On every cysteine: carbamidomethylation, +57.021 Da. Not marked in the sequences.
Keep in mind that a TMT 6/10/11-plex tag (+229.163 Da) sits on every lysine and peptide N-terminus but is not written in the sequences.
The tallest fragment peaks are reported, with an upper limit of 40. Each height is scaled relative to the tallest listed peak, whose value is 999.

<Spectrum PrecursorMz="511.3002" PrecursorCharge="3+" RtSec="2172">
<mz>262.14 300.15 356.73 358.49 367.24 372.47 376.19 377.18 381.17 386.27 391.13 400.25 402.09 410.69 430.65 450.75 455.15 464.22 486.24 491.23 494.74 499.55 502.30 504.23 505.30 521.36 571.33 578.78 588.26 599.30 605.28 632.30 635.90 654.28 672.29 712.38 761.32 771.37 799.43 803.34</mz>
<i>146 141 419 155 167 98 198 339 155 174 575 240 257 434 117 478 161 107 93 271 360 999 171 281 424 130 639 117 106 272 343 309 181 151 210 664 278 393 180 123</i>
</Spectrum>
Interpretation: QQLLSQNDK
Assignment confidence: secure
Modifications: only the fixed ones
Elemental formula: C60[13C]8H116N16[15N]2O21
Mass error: +1.1 ppm
Explained intensity: 50%
Bond coverage: 7 of 8
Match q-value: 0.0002
Source protein: CDK5 regulatory subunit-associated protein 2 (CDK5RAP2, Q96SN8)
Observed mass: 1530.879 Da
Peak identities: 356.73 (b4(2+)); 367.24 (y4(2+)); 376.19 (y1); 391.13 (b5-H2O(2+)); 400.25 (b5(2+)); 410.69 (y5(2+)); 464.22 (b6(2+)); 486.24 (b2); 491.23 (y2); 505.30 (precursor-H2O(3+)); 521.36 (b7(2+)); 571.33 (a3); 578.78 (b8(2+) or y8-H2O(2+)); 588.26 (y3-NH3 or y8(2+)); 599.30 (b3); 605.28 (y3); 712.38 (b4); 799.43 (b5); 803.34 (y5-NH3)

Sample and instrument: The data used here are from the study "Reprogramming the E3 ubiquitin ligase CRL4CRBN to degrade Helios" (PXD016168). Taxonomy: Homo sapiens. Sample conditions: run type: fraction series; strain: Jurkat; material: cells; health: T-cell acute lymphoblastic leukemia cell line; time: 4 hours; tmt channels: vehicle (DMSO) x3, ALV1 1 µM, ALV2 1 µM; fraction: 1. Digestion was done with trypsin. Instrument = Orbitrap Fusion Lumos; fragmentation = CID. MS2 resolution: low (0.5 m/z tolerance).